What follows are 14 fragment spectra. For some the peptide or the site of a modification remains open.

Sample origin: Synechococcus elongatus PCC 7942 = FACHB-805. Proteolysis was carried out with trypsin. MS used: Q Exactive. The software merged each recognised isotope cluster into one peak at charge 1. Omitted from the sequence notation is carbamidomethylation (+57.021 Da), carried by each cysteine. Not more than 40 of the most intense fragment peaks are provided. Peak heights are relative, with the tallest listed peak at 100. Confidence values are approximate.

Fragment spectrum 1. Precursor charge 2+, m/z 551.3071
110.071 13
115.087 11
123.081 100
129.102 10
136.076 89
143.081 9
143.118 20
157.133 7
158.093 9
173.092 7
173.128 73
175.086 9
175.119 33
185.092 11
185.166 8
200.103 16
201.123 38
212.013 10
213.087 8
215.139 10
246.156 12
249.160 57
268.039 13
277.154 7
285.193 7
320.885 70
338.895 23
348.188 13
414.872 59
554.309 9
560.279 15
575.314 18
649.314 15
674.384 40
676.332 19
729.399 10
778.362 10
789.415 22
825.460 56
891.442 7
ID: YITAVEHLR (probable)
Modifications: none | Elemental formula: C50H80N14O14
Assigned peaks: [(175.119, "y1"), (554.309, "y4"), (825.460, "y7"), (277.154, "b2"), (158.093, "y1-NH3"), (249.160, "a2"), (110.071, "Imm-H"), (136.076, "Imm-Y")]

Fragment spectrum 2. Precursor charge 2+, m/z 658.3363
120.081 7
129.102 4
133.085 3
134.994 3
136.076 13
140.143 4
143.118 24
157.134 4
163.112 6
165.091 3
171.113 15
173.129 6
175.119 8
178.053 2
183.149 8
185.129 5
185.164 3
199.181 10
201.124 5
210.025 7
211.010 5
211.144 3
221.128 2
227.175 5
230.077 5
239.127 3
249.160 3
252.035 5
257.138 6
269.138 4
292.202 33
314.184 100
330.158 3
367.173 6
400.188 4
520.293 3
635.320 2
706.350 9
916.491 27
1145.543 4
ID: AVNDPIADMLTR (secure)
Modifications: none | Elemental formula: C55H94N16O19S | Protein match: Small ribosomal subunit protein uS8 (rpsH, Q31L20) | Location: 2-13 | Protein's organism: Synechococcus elongatus
Assigned peaks: [(175.119, "y1"), (520.293, "y4"), (635.320, "y5"), (706.350, "y6"), (916.491, "y8"), (171.113, "b2"), (400.188, "b4"), (143.118, "a2")]

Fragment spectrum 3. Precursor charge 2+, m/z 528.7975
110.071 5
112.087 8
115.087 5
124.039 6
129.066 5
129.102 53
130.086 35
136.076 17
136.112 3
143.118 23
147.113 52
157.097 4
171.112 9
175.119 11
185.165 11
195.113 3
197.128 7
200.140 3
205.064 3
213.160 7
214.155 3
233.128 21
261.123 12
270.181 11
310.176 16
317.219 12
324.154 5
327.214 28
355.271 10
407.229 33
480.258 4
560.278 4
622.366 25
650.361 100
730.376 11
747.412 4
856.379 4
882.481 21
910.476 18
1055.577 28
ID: AVRPPEPYK (secure)
Modifications: none | Elemental formula: C49H77N13O13 | Protein match: Large ribosomal subunit protein uL6 (rplF, Q31L21) | Location: 150-158 | Protein's organism: Synechococcus elongatus
Assigned peaks: [(147.113, "y1"), (310.176, "y2"), (407.229, "y3"), (730.376, "y6"), (171.112, "b2"), (327.214, "b3"), (650.361, "b6"), (747.412, "b7"), (910.476, "b8"), (129.102, "y1-H2O"), (130.086, "y1-NH3"), (143.118, "a2"), (622.366, "a6"), (882.481, "a8"), (195.113, "int PP"), (233.128, "int PY-CO"), (261.123, "int PY"), (324.154, "int PPE"), (480.258, "int RPPE"), (112.087, "Imm-R-NH3"), (136.076, "Imm-Y")]

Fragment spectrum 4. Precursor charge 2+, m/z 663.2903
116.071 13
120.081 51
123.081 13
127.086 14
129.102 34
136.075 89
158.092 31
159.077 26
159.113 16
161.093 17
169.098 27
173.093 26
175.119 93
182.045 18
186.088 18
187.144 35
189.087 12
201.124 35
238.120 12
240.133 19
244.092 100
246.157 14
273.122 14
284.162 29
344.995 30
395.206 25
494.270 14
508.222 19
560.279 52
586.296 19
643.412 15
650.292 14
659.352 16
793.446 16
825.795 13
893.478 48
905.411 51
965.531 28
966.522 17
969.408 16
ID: AGDIDGFAAGEM[Oxidation]R (probable)
Modifications: oxidation on M12 | Elemental formula: C54H84N16O21S | Protein match: Nitrate import ATP-binding protein NrtC (nrtC, P38045) | Location: 442-454 | Protein's organism: Synechococcus elongatus
Assigned peaks: [(175.119, "y1"), (508.222, "y4"), (650.292, "y6"), (969.408, "y9"), (244.092, "b3"), (158.092, "y1-NH3"), (586.296, "y6-CH4SO"), (905.411, "y9-CH4SO"), (120.081, "Imm-F")]

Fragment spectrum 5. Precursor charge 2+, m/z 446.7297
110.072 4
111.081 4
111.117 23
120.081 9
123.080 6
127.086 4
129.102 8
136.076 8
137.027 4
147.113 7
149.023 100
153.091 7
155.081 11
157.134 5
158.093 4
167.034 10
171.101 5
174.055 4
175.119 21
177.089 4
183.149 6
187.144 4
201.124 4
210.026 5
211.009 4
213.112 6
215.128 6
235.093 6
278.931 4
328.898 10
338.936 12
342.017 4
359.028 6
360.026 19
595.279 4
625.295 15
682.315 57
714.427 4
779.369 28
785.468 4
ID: LPGSSFER (probable); alternatively LSPDGTFR (outside chance)
Different peptides fit this precursor.
Modifications: none | Elemental formula: C39H61N11O13
Assigned peaks, assuming the first: [(175.119, "y1"), (625.295, "y5"), (682.315, "y6"), (779.369, "y7"), (158.093, "y1-NH3"), (183.149, "a2"), (120.081, "Imm-F")]

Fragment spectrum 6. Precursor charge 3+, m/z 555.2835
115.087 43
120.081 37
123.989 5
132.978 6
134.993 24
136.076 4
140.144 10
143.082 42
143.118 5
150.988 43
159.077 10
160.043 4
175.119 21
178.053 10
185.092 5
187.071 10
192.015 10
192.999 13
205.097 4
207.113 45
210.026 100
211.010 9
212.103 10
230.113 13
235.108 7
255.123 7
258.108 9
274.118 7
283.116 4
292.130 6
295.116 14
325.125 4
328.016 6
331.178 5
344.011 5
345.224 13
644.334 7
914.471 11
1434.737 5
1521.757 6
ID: AASFGEAVSDRVEGLR (probable)
Modifications: none | Elemental formula: C70H114N22O25
Assigned peaks: [(175.119, "y1"), (345.224, "y3"), (644.334, "y12^2"), (1434.737, "y13"), (1521.757, "y14"), (143.082, "b2"), (230.113, "b3"), (914.471, "y8-NH3"), (212.103, "b3-H2O"), (115.087, "a2"), (258.108, "int GEA"), (274.118, "int SFG-H2O"), (292.130, "int SFG"), (120.081, "Imm-F")]

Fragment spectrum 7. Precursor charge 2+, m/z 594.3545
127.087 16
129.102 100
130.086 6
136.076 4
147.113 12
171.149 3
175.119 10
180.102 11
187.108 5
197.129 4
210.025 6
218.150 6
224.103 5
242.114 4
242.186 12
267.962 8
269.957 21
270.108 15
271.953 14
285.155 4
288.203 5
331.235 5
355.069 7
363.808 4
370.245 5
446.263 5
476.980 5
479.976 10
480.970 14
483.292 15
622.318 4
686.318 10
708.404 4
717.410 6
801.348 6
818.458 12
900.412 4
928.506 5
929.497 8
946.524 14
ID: LKQTTGIDLAK (secure)
Modifications: none | Elemental formula: C52H94N14O17 | Protein match: Band 7 protein (SEA0027, Q54704) | Location: 391-401 | Protein's organism: Synechococcus elongatus
Assigned peaks: [(147.113, "y1"), (218.150, "y2"), (331.235, "y3"), (446.263, "y4"), (717.410, "y7"), (818.458, "y8"), (946.524, "y9"), (242.186, "b2"), (370.245, "b3"), (129.102, "y1-H2O"), (130.086, "y1-NH3"), (928.506, "y9-H2O"), (929.497, "y9-NH3")]

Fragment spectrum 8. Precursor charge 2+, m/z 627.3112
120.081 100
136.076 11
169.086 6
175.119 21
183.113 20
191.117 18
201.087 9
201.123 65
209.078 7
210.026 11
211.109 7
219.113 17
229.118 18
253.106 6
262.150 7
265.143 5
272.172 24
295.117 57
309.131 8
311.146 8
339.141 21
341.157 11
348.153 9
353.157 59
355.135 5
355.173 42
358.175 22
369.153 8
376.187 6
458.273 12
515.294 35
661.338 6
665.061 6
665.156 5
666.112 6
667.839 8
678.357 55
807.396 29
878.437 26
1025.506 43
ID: EVFAEYGPVSR (secure)
Modifications: none | Elemental formula: C57H84N14O18
Assigned peaks: [(175.119, "y1"), (262.150, "y2"), (458.273, "y4"), (515.294, "y5"), (678.357, "y6"), (807.396, "y7"), (878.437, "y8"), (1025.506, "y9"), (229.118, "b2"), (376.187, "b3"), (211.109, "b2-H2O"), (358.175, "b3-H2O"), (201.123, "a2"), (191.117, "int FA-CO"), (201.087, "int AE"), (219.113, "int FA"), (348.153, "int FAE"), (120.081, "Imm-F"), (136.076, "Imm-Y")]

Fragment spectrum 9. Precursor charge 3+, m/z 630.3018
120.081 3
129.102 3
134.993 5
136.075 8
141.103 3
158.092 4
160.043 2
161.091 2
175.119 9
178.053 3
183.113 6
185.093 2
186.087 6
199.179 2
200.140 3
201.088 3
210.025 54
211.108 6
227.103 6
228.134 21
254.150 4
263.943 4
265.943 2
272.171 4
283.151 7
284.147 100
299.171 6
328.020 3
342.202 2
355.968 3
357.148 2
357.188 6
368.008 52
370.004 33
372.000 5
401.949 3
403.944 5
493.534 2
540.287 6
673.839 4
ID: INAEDPEYNFRPNPGR (probable)
Modifications: none | Elemental formula: C82H121N25O27 | Protein match: Biotin carboxylase (accC, Q54755) | Location: 340-355 | Protein's organism: Synechococcus elongatus
Assigned peaks: [(175.119, "y1"), (540.287, "y5"), (673.839, "y11^2"), (228.134, "b2"), (299.171, "b3"), (158.092, "y1-NH3"), (211.108, "b2-NH3"), (200.140, "a2"), (120.081, "Imm-F"), (136.075, "Imm-Y")]

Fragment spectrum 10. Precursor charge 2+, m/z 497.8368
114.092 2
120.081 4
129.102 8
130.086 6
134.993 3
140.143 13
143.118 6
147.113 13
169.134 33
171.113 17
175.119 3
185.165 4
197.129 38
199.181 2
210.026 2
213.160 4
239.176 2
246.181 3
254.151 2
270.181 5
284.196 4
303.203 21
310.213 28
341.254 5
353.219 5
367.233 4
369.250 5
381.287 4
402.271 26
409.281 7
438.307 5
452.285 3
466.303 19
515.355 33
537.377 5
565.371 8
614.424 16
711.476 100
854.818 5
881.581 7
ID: LGIPVIVGVK (secure)
Modifications: none | Elemental formula: C48H87N11O11 | Protein match: Pyruvate kinase (Synpcc7942_0098, Q31S39) | Location: 548-557 | Protein's organism: Synechococcus elongatus
Assigned peaks: [(147.113, "y1"), (246.181, "y2"), (303.203, "y3"), (402.271, "y4"), (515.355, "y5"), (614.424, "y6"), (711.476, "y7"), (881.581, "y9"), (171.113, "b2"), (284.196, "b3"), (129.102, "y1-H2O"), (130.086, "y1-NH3"), (143.118, "a2"), (169.134, "int PV-CO"), (185.165, "int VI-CO"), (197.129, "int PV"), (213.160, "int VI"), (270.181, "int IVG"), (310.213, "int IPV"), (367.233, "int GIPV"), (369.250, "int VIVG"), (409.281, "int PVIV"), (466.303, "int PVIVG"), (565.371, "int PVIVGV")]

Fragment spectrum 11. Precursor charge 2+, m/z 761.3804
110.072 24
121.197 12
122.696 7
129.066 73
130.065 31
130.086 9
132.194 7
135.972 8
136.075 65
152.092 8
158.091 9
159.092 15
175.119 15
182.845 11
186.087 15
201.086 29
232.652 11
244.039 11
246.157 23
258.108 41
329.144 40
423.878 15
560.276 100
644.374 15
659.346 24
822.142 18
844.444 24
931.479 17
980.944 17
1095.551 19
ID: GAEAVYSAEGQAQIK (probable)
Modifications: none | Elemental formula: C65H104N18O24 | Protein match: LL-diaminopimelate aminotransferase (dapL, Q31PY6) | Location: 301-315 | Protein's organism: Synechococcus elongatus
Assigned peaks: [(644.374, "y6"), (844.444, "y8"), (931.479, "y9"), (129.066, "b2"), (258.108, "b3"), (329.144, "b4"), (130.086, "y1-NH3"), (158.091, "int GQ-CO"), (186.087, "int GQ"), (201.086, "int AE"), (136.075, "Imm-Y")]

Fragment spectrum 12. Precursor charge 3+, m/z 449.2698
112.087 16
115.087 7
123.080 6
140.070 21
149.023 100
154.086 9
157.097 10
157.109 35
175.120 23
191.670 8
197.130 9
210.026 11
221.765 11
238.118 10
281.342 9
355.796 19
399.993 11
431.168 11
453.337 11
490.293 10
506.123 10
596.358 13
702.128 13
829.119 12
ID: RPTAPARPARPR (uncertain)
Assigned peaks: [(175.120, "y1"), (596.358, "y5"), (157.109, "y1-H2O"), (112.087, "Imm-R-NH3")]

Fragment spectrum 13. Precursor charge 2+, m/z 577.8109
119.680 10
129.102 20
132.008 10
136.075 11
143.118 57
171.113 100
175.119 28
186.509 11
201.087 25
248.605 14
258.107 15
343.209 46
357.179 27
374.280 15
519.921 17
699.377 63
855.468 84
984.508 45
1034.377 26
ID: VAEGVEQVPAR (secure)
Modifications: none | Elemental formula: C49H83N15O17
Assigned peaks: [(175.119, "y1"), (343.209, "y3"), (699.377, "y6"), (855.468, "y8"), (984.508, "y9"), (171.113, "b2"), (357.179, "b4"), (143.118, "a2"), (201.087, "int AE"), (258.107, "int EQ")]

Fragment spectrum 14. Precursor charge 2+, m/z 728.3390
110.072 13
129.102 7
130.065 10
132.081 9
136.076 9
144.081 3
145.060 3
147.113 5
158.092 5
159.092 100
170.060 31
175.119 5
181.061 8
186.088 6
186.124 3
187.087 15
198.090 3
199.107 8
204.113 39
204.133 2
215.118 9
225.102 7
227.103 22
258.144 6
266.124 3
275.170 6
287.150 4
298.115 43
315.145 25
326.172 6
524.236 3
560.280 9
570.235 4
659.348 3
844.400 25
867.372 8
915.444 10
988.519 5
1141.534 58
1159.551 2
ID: WQPEAPEVEDQK (probable)
Modifications: none | Elemental formula: C64H94N16O23 | Protein match: HAD-superfamily hydrolase subfamily IA, variant 3 (Synpcc7942_1885, Q31M04) | Location: 65-76 | Protein's organism: Synechococcus elongatus
Assigned peaks: [(147.113, "y1"), (275.170, "y2"), (844.400, "y7"), (915.444, "y8"), (1141.534, "y10"), (315.145, "b2"), (129.102, "y1-H2O"), (258.144, "y2-NH3"), (298.115, "b2-NH3"), (287.150, "a2"), (199.107, "int PE-CO"), (227.103, "int PE"), (326.172, "int PEV"), (524.236, "int PEAPE"), (159.092, "Imm-W")]